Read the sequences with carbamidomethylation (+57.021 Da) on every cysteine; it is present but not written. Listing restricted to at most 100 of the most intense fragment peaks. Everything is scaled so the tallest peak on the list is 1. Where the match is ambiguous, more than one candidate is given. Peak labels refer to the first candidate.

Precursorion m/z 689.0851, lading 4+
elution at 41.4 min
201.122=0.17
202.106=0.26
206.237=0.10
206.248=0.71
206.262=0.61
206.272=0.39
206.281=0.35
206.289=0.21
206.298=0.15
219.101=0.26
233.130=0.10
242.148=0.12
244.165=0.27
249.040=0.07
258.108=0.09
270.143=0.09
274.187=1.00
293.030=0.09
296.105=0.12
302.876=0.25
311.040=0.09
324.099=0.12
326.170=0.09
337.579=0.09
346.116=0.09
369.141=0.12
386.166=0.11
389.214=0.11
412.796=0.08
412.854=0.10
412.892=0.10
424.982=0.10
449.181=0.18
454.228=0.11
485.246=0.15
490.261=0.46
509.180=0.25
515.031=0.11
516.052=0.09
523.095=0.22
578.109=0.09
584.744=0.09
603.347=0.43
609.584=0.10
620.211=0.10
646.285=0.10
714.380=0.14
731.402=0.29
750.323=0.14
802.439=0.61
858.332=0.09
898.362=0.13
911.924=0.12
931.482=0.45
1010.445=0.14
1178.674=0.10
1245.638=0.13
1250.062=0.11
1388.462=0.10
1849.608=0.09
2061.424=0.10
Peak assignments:
- y2 +VR, 274.187
- y3 +D, 389.214
- y4 +T, 490.261
- y5 +I, 603.347
- y6 +Q, 731.402
- y7 +A, 802.439
- y8 +E, 931.482
- y11 +SNL, 1245.638
- b2 +YC, 324.099
- b4 +GQ, 509.180
- b6 +LQ, 750.323
- b8 +M[+15.9949]I, 1010.445
- y6-NH3, 714.380
- a2, 296.105
- int CGQ, 346.116
- int QEQ, 386.166
Matches:
#1 YCGQLQM[+15.9949]IQEQISNLEAQITDVR (99%)
Molecular formula: C115H189N33O41S2
Theoretical neutral mass: 2752.3160 Da
Mass error: -1.7 ppm
Matched intensity: 39%
Cleavages seen: 12 of 22
Protein match: Keratin, type I cytoskeletal 9 (KRT9, P35527)
Protein positions: 405-427
Observed mass: 2752.311 Da

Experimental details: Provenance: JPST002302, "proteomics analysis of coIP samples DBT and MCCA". This sample is of Mus musculus origin. Sample conditions: treatment: anti-MCCA antibody pull-down. The sample was digested using trypsin. Instrument: Q Exactive, HCD.